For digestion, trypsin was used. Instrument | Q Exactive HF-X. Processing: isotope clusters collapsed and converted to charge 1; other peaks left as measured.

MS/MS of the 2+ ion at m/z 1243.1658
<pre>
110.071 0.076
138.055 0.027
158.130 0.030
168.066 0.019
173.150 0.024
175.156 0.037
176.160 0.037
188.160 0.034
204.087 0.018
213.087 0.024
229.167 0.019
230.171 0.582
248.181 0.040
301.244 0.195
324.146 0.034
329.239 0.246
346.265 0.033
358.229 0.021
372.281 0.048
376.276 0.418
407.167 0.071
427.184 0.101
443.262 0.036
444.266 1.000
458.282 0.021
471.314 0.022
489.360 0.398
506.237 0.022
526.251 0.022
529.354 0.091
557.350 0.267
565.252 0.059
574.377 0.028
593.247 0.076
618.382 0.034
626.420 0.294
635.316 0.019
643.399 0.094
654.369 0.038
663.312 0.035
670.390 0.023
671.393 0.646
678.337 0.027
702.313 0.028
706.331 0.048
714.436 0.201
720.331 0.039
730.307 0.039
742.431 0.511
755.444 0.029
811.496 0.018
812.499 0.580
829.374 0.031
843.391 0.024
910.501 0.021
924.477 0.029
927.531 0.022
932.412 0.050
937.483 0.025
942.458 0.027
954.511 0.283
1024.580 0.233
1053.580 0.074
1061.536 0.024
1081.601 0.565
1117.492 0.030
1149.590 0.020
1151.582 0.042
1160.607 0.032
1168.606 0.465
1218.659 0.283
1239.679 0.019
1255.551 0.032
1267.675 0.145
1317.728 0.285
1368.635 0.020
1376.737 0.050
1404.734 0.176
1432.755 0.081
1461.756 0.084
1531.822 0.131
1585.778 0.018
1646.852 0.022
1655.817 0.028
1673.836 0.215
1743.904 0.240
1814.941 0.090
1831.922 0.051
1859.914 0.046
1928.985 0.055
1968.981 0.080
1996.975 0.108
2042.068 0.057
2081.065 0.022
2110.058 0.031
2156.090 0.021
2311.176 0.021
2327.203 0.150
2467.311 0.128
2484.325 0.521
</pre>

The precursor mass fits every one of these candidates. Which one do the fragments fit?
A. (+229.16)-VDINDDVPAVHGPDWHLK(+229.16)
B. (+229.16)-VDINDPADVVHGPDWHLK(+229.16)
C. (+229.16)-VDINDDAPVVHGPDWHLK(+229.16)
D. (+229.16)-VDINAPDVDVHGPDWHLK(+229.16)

Chosen: D ((+229.16)-VDINAPDVDVHGPDWHLK(+229.16)).

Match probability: 99%
Ions assigned: 444.266 is b2, 671.393 is b4, 230.171 is whole tag, 812.499 is y4, 1081.601 is y7, 742.431 is b5, 1168.606 is b9, 376.276 is y1, 489.360 is y2, 626.420 is y3, 1317.728 is y9, 954.511 is b7, 1218.659 is y8, 557.350 is b3, 329.239 is b1, 1743.904 is y13, 1024.580 is y6, 1673.836 is b14, 714.436 is a5, 301.244 is a1, 1404.734 is b11, 1267.675 is b10, 1531.822 is y11, 1996.975 is b16, 427.184 is int(PDVD), 643.399 is a4, 529.354 is a3, 1814.941 is y14, 1461.756 is b12, 1432.755 is y10, 1968.981 is a16, 110.071 is imm(H), 1053.580 is b8, 407.167 is int(HGPD), 2042.068 is y16, 1928.985 is y15, 1831.922 is a15, 1376.737 is a11, 1859.914 is b15, 1151.582 is b9-NH3, 654.369 is b4-NH3, 663.312 is int(PDVDVH), 324.146 is int(WH), 2110.058 is b17, 1655.817 is b14-H2O, 937.483 is b7-NH3, 213.087 is int(PD), 526.251 is int(PDVDV), 1646.852 is y12, 927.531 is y5, 910.501 is y5-NH3, 1239.679 is a10